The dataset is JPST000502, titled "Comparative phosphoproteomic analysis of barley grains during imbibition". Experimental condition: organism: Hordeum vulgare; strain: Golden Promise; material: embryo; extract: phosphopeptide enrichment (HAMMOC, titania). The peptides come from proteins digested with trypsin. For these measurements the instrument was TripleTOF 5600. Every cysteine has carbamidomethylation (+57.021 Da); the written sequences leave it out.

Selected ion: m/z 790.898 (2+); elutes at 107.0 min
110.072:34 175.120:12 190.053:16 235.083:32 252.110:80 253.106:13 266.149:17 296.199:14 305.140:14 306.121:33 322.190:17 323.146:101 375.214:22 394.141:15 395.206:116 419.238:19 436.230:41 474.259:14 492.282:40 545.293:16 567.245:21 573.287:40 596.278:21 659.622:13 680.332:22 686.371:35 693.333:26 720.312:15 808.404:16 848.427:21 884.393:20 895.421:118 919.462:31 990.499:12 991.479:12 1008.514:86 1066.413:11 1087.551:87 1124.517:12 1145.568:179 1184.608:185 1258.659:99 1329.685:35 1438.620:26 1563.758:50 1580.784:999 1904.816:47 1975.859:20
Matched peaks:
m/z 175.12: y1
m/z 395.21: y3
m/z 567.25: y5
m/z 680.33: y6
m/z 808.40: y7
m/z 895.42: y8
m/z 1008.51: y9
m/z 1145.57: y10
m/z 1258.66: y11
m/z 1329.69: y12
m/z 252.11: b2
m/z 323.15: b3
m/z 436.23: b4
m/z 573.29: b5
m/z 686.37: b6
m/z 990.50: y9-H2O
m/z 991.48: y9-NH3
m/z 235.08: b2-NH3
m/z 305.14: b3-H2O
m/z 306.12: b3-NH3
m/z 545.29: a5
m/z 1580.78: precursor
m/z 322.19: int(HAI)
m/z 110.07: imm. H
First choice: NHAIHISQIGDGYR (confidence 99%)
Chemical formula: C68H105N23O21; Theoretical neutral mass: 1579.7855 Da; Backbone bonds with an ion: 10 of 13; Measured neutral mass: 1579.781 Da